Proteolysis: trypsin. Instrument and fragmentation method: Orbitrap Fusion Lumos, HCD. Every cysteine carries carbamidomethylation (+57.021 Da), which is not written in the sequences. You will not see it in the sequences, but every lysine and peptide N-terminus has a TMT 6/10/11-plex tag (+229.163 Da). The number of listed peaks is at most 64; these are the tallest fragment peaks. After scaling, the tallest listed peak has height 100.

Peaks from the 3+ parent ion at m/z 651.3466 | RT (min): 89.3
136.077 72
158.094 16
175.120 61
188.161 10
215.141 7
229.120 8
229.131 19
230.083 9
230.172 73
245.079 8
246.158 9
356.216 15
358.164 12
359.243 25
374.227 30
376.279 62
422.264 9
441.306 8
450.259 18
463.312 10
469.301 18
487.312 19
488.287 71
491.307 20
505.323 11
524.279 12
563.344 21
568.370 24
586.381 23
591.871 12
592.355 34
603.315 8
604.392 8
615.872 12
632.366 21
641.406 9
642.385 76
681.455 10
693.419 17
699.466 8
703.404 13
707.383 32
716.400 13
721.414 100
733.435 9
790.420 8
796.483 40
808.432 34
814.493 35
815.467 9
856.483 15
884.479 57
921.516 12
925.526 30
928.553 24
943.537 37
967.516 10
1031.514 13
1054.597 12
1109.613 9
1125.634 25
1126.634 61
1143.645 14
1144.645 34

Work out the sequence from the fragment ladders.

With m/z 651.3466 and charge 3+, the precursor has a neutral mass of 1951.018 Da.

y ladder from the C-terminus, baseline water + proton = 19.018:
y1 376.279: +357.261 = K(+229.16)
y2 491.307: +115.028 = D
y3 592.355: +101.048 = T
y4 707.383: +115.028 = D
y5 808.432: +101.049 = T
y6 921.516: +113.084 = L/I
The last y ion falls 1030.51 short of MH+, which corresponds to an unassigned stretch

The b ladder begins at 1.007 (a proton) and is read from the N-terminus:
b2 450.259: +449.252 = a gap, perhaps G + Y, after taking off the terminal +229.16
b3 563.344: +113.085 = L/I
b5 721.414: +158.070 = a gap, perhaps A + S, or G + T
b6 884.479: +163.065 = Y
b7 1031.514: +147.035 = M(+15.99)

So far the sequence reads [449.252 Da]L[158.070 Da]YM(+15.99)LTDTDK, with masses in place of the unread parts. Any L could be I.

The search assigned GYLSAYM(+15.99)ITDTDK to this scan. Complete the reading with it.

- (+229.16)-GY: calculated 449.248, observed 449.252
- SA: calculated 158.069, observed 158.070
Peptide mass: 1951.001 Da (calculated).

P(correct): 0.99
Annotated peaks:
376.279,y1
491.307,y2
246.158,y2²⁺
592.355,y3
707.383,y4
808.432,y5
921.516,y6
450.259,b2
563.344,b3
721.414,b5
884.479,b6
1031.514,b7
790.420,y5-H2O
632.366,b4-H2O
703.404,b5-H2O
967.516,b7-CH4SO
422.264,a2
693.419,a5
856.483,a6
136.077,imm. Y
230.172,whole tag